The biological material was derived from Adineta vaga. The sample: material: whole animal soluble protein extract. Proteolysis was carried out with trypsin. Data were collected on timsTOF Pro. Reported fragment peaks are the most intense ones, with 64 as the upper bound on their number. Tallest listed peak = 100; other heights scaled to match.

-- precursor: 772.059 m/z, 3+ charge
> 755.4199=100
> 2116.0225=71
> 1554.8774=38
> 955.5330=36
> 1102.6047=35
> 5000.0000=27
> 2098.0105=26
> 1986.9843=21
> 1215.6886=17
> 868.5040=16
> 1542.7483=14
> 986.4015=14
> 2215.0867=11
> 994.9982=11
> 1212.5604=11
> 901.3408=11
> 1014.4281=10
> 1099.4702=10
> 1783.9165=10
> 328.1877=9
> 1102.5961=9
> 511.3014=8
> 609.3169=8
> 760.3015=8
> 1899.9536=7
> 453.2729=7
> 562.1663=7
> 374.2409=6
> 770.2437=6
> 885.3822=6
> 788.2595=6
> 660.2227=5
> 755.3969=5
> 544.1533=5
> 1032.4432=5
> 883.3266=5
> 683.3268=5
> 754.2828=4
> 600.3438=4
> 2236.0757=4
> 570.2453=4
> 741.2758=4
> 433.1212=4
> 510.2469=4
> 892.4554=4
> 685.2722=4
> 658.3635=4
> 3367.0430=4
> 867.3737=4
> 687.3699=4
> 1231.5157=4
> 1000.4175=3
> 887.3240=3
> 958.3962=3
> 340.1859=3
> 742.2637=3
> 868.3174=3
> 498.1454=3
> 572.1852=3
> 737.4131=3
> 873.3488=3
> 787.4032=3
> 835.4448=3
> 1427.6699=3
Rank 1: VVESDDDPELLFSIPFHGAVK (99%)
Formula: C106H160N24O34
Monoisotopic mass: 2313.1529 Da
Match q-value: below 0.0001
Measured neutral mass: 2313.155 Da
Assigned peaks:
328.1877: b3
340.1859: internal PEL
374.2409: y4
433.1212: internal SDDD
453.2729: internal PELL
510.2469: internal PFHGA
511.3014: y5
600.3438: internal PELLF
609.3169: internal PFHGAV
658.3635: y6
687.3699: internal PELLFS
755.4199: y7
760.3015: b7
835.4448: y15^2
868.5040: y8
955.5330: y9
958.3962: a9
986.4015: b9
1099.4702: b10
1102.6047: y10
1212.5604: b11
1215.6886: y11
1554.8774: y14
1899.9536: y17
1986.9843: y18
2098.0105: y19-H2O
2116.0225: y19
2215.0867: y20